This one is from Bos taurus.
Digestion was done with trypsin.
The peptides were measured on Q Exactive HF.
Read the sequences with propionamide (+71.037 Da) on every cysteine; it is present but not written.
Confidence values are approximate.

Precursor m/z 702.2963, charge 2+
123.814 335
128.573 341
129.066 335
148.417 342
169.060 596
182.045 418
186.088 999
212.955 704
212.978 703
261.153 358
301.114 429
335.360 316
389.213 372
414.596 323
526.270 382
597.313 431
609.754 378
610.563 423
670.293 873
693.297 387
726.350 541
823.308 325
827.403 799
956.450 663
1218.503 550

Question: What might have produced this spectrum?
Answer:
  GQDM[Oxidation]ETEAHQNK (99%)

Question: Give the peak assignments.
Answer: b2-17 169.060 | b2 186.088 | y2 261.153 | b3 301.114 | y3 389.213 | y4 526.270 | y5 597.313 | y10^2 609.754 | prec-64^2 670.293 | prec-18^2 693.297 | y6 726.350 | y7 827.403 | y8 956.450 | y10 1218.503

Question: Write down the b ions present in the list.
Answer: b2 and b3.